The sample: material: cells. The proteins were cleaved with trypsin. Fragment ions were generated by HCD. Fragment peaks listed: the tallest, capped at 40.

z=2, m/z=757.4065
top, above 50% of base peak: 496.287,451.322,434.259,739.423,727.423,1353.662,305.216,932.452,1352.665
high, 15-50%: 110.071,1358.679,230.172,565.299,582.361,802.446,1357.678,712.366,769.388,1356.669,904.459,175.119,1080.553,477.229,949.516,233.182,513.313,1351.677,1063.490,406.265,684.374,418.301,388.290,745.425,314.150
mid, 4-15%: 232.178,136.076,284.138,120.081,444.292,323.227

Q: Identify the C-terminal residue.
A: Residue: lysine (K).

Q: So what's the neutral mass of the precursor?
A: Neutral mass: 1512.798 Da; formula: (m/z − 1.00728) × 2.

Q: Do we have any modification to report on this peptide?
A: Yes. On the peptide: a TMTpro tag on the N-terminus and a TMTpro tag on K7.

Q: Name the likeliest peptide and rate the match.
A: (tmtpro)-EMFGYMK(tmtpro) (99%)

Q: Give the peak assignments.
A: y1 = 451.322, y2 = 582.361, y3 = 745.425, y4 = 802.446, y5 = 949.516, y6 = 1080.553, b1 = 434.259, b2 = 565.299, b3 = 712.366, b4 = 769.388, b5 = 932.452, b6 = 1063.490, a1 = 406.265, a3 = 684.374, a5 = 904.459, Imm-F = 120.081, Imm-Y = 136.076, intact tag = 305.216

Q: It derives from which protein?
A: NADH dehydrogenase [ubiquinone] 1 subunit C2 (NDUFC2, O95298), residues 88 to 94; number of other genes with the same peptide: 1.